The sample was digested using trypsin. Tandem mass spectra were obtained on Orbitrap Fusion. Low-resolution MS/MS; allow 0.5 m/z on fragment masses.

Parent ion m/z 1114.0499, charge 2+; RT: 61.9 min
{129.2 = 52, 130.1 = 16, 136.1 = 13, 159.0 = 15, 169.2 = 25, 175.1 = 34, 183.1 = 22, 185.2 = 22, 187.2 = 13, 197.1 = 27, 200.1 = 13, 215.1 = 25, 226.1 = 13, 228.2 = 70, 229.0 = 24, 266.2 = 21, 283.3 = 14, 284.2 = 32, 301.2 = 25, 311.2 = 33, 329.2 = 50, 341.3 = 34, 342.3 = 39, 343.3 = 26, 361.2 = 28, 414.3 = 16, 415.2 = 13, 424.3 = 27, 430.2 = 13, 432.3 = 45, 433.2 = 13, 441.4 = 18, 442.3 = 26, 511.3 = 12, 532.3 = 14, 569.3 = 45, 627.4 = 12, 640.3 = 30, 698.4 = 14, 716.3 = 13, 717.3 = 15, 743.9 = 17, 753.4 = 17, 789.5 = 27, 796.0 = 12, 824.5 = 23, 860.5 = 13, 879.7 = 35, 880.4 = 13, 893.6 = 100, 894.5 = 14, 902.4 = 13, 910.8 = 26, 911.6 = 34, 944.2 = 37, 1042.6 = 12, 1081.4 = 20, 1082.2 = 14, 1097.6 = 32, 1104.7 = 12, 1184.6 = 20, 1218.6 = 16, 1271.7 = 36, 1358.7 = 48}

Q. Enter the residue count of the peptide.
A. 22 amino acid residues.

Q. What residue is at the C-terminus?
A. Arginine (R).

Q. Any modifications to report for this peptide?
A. Yes. Mods: carbamidomethylation on C10.

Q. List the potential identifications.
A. AGVITPVSAC(cam)SSGSEAIAHAWR
Match confidence: 99%
Alternatives: none

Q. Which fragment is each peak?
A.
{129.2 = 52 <b2>, 130.1 = 16 <unknown>, 136.1 = 13 <unknown>, 159.0 = 15 <imm W>, 169.2 = 25 <unknown>, 175.1 = 34 <y1>, 183.1 = 22 <unknown>, 185.2 = 22 <unknown>, 187.2 = 13 <unknown>, 197.1 = 27 <unknown>, 200.1 = 13 <a3>, 215.1 = 25 <unknown>, 226.1 = 13 <unknown>, 228.2 = 70 <b3>, 229.0 = 24 <unknown>, 266.2 = 21 <unknown>, 283.3 = 14 <unknown>, 284.2 = 32 <unknown>, 301.2 = 25 <unknown>, 311.2 = 33 <unknown>, 329.2 = 50 <unknown>, 341.3 = 34 <b4>, 342.3 = 39 <unknown>, 343.3 = 26 <unknown>, 361.2 = 28 <y2>, 414.3 = 16 <a5 or y3-H2O>, 415.2 = 13 <unknown>, 424.3 = 27 <b5-H2O>, 430.2 = 13 <unknown>, 432.3 = 45 <y3>, 433.2 = 13 <y3 13C>, 441.4 = 18 <unknown>, 442.3 = 26 <b5>, 511.3 = 12 <a6>, 532.3 = 14 <unknown>, 569.3 = 45 <y4>, 627.4 = 12 <unknown>, 640.3 = 30 <y5>, 698.4 = 14 <unknown>, 716.3 = 13 <y13^2+>, 717.3 = 15 <unknown>, 743.9 = 17 <unknown>, 753.4 = 17 <y6>, 789.5 = 27 <unknown>, 796.0 = 12 <unknown>, 824.5 = 23 <y7>, 860.5 = 13 <unknown>, 879.7 = 35 <unknown>, 880.4 = 13 <unknown>, 893.6 = 100 <y17^2+>, 894.5 = 14 <unknown>, 902.4 = 13 <unknown>, 910.8 = 26 <unknown>, 911.6 = 34 <unknown>, 944.2 = 37 <y18^2+>, 1042.6 = 12 <unknown>, 1081.4 = 20 <unknown>, 1082.2 = 14 <unknown>, 1097.6 = 32 <y10>, 1104.7 = 12 <unknown>, 1184.6 = 20 <y11>, 1218.6 = 16 <unknown>, 1271.7 = 36 <y12>, 1358.7 = 48 <unknown>}

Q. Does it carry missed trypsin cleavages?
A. Zero missed sites.

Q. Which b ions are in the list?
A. b2, b3, b4 and b5.